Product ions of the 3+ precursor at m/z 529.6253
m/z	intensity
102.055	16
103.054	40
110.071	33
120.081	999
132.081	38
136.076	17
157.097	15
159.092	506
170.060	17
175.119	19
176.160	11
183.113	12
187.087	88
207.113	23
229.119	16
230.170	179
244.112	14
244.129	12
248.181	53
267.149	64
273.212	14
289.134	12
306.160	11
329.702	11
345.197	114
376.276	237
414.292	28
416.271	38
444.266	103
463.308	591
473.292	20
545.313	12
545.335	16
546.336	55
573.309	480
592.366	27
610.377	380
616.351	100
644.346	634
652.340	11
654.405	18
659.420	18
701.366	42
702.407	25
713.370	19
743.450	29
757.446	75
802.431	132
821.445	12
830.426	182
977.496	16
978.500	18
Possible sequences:
  (tmt)-DVEAWFFSK(tmt) (prob. 99%)
Mass error: -0.3 ppm
Intensity explained: 86%
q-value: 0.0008
From protein: Keratin, type I cytoskeletal 15 (KRT15, P19012)
Residues: 292-300
Measured neutral mass: 1585.854 Da
Order not shown by the fragments: none
Peak identities:
- E immonium, 102.055
- F immonium, 120.081
- W immonium, 159.092
- int. VE, 229.119
- intact tag, 230.170
- b1, 345.197
- y1, 376.276
- a2, 416.271
- b2, 444.266
- y2, 463.308
- a3, 545.313
- b3, 573.309
- y3-H2O, 592.366
- y3, 610.377
- a4, 616.351
- b4, 644.346
- y4, 757.446
- a5, 802.431
- b5, 830.426
- b6, 977.496
- b6 iso1, 978.500

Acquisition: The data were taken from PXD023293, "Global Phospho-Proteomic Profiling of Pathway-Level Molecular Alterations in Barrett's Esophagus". Source species: Homo sapiens. Experimental condition: material: esophageal biopsy; multiplexed: Barrett's esophagus, paired adjacent normal and non-Barrett's control biopsies. The peptides result from digestion with trypsin. Spectrometer: Q Exactive HF-X. Fragments with a clear isotope pattern were recalculated as singly charged ions.